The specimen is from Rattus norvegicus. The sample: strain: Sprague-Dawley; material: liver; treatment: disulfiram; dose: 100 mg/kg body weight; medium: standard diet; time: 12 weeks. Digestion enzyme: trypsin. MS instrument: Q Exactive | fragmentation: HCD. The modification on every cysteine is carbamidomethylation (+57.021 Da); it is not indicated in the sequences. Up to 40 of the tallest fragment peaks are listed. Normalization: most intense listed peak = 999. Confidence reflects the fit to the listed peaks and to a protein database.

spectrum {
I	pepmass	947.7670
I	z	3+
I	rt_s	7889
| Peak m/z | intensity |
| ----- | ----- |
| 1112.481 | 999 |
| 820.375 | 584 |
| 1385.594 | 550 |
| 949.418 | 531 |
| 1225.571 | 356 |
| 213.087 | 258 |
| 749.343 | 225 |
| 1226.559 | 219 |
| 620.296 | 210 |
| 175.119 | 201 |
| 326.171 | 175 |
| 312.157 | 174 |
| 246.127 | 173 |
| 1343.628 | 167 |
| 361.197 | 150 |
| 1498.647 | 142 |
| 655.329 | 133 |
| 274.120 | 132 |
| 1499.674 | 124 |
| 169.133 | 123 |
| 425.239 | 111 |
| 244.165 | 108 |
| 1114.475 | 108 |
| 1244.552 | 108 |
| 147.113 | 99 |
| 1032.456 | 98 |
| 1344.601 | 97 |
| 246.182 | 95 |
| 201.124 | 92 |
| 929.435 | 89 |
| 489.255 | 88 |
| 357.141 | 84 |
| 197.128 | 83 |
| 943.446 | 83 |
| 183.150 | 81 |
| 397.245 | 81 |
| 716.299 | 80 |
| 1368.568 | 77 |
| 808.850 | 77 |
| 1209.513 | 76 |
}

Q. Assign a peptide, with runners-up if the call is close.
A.
- VPDITECKEGDVICIYEAEMQWR 0.99

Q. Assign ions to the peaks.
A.
1112.48 y8
820.38 y6
1385.59 y10
949.42 y7
1225.57 y9
213.09 PD internal
749.34 y5
620.30 y4
175.12 y1
326.17 PDI internal
312.16 b3
246.13 IC-CO internal
361.20 y2
655.33 b6
274.12 IC internal
169.13 a2
425.24 b4
1244.55 b11
489.26 y3
197.13 b2
943.45 b8
397.25 a4
1368.57 y10-NH3